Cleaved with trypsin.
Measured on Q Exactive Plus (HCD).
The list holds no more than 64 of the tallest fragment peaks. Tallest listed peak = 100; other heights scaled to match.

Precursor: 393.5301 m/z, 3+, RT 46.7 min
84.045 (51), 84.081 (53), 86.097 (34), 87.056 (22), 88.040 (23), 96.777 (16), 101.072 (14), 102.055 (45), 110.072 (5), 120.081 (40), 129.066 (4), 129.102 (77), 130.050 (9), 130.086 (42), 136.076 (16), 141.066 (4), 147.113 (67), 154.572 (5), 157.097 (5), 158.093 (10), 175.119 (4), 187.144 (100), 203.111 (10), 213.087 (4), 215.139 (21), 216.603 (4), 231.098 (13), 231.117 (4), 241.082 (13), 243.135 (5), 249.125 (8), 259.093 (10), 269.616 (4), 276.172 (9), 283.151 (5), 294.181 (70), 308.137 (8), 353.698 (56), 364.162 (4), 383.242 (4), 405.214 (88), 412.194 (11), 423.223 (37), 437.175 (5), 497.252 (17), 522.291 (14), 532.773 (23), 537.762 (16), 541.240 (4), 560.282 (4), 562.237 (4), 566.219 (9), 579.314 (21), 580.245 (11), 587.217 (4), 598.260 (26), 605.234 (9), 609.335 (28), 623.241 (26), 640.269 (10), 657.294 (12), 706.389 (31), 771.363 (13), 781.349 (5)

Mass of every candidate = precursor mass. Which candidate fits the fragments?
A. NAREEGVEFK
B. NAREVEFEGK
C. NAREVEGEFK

The answer is A, NAREEGVEFK.

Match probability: 99%
Explained peaks:
- 84.045: immonium E-H2O
- 84.081: immonium K-NH3
- 87.056: a1
- 102.055: immonium E
- 120.081: immonium F
- 129.102: y1-H2O
- 130.086: y1-NH3
- 147.113: y1
- 158.093: a2
- 203.111: y3-H2O²⁺
- 276.172: y2-H2O
- 294.181: y2
- 405.214: y3-H2O
- 423.223: y3
- 497.252: y8²⁺
- 522.291: y4
- 532.773: y9²⁺
- 579.314: y5
- 640.269: b6-NH3
- 657.294: b6